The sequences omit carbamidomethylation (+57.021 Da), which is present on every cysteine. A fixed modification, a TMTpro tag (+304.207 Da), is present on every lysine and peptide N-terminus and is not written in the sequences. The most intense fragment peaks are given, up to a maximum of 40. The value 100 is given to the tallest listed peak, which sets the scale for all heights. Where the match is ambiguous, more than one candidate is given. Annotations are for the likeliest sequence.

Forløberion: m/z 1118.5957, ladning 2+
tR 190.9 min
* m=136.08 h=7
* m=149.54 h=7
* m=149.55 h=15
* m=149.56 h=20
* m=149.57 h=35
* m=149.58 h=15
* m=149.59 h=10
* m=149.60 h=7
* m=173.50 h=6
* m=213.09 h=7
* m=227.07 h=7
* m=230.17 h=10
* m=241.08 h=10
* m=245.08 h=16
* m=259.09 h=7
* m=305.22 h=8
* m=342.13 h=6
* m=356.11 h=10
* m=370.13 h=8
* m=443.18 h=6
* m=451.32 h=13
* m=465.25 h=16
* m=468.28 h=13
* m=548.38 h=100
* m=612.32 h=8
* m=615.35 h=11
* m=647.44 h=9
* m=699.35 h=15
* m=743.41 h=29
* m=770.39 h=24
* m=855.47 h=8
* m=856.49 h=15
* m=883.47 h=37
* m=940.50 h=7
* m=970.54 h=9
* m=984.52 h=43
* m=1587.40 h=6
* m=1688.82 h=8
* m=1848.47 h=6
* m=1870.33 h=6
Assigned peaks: 451.32 [y_1], 548.38 [y_2], 647.44 [y_3], 465.25 [b_1], 612.32 [b_2], 699.35 [b_3], 770.39 [b_4], 883.47 [b_5], 984.52 [b_6], 1688.82 [b_12], 855.47 [a_5], 213.09 [internal-PD], 227.07 [internal-DE-H2O], 245.08 [internal-DE], 342.13 [internal-PDE], 443.18 [internal-TPDE], 136.08 [immonium Y], 305.22 [tag ion]
Candidates:
1. CFSALTPDETYVPK 99%
Chemical formula: C89[13C]14H160N18[15N]4O30S
Bonds covered: 9 of 13
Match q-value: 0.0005
Protein match: Albumin (ALB, P02769)
Position in protein: 510-523
Observed mass: 2235.177 Da
Peptide ends: one end was not made by the enzyme

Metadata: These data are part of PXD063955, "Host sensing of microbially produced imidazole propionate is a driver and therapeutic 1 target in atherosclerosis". Material from Mus musculus was analysed. Cleavage enzyme: trypsin. These are HCD spectra acquired on Orbitrap Fusion.